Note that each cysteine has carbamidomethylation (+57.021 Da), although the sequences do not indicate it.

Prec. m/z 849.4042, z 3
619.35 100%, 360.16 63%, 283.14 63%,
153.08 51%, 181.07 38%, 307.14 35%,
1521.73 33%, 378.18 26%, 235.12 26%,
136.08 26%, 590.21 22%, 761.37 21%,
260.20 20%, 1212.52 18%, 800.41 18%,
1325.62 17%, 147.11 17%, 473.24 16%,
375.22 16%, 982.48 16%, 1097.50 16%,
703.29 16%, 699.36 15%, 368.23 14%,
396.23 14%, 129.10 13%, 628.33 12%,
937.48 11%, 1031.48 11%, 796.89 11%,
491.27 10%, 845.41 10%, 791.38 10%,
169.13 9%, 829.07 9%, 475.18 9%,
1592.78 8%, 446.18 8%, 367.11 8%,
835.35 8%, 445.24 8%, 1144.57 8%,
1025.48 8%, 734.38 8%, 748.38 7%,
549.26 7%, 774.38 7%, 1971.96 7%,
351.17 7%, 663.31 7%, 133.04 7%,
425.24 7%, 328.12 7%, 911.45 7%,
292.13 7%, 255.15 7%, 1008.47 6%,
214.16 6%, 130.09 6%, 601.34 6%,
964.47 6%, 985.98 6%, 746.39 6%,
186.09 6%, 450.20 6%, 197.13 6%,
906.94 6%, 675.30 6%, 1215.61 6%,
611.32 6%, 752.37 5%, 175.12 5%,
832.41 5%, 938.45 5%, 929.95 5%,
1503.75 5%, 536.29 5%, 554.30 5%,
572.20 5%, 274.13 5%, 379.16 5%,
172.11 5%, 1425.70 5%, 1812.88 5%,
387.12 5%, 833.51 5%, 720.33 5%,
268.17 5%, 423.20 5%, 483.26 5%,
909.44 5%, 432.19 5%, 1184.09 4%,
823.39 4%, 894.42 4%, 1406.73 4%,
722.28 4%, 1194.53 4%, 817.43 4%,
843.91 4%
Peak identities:
147.11	y1 +K
307.14	y2 +C
378.18	y3 +A
491.27	y4 +I
628.33	y5 +H
699.36	y6 +A
800.41	y7 +T
937.48	y8 +H
1097.50	y9 +C
549.26	y9++
1212.52	y10 +D
1325.62	y11 +L
1521.73	y13 +PV
761.37	y13++
1592.78	y14 +A
796.89	y14++
1812.88	y16 +GY
906.94	y16++
985.98	y18++ +SA
181.07	b1 +(carb)-H
663.31	b6
791.38	b8 +AG
1025.48	b10 +YA
129.10	y1-H2O
130.09	y1-NH3
1194.53	y10-H2O
1503.75	y13-H2O
752.37	y13-H2O++
446.18	b4-NH3
1008.47	b10-NH3
153.08	a1
268.17	APV internal
283.14	PGQ internal
292.13	AGY internal
379.16	SAGY internal
396.23	PGQI internal
425.24	PVLD internal
483.26	PGQIS internal
554.30	PGQISA internal
133.04	imm. C(cam)
136.08	imm. Y
Suggested sequence: (carb)-HPGQISAGYAPVLDCHTAHIACK 99%
Calculated mass: 2545.1954 Da
Precursor error: -1.8 ppm
Bond coverage: 18 of 22
Protein's organism: Homo sapiens
Precursor neutral mass: 2545.191 Da
Stretches of unproven order: P2-I5, P11-V12

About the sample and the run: The analysed material came from Homo sapiens. Sample details: clinical group: histologically normal; time: adult; material: monocytes; extract: basic reversed-phase peptide fractionation; method: basic reversed-phase fractionation, LTQ Orbitrap Elite; fraction: 15. How were the ions fragmented? By HCD.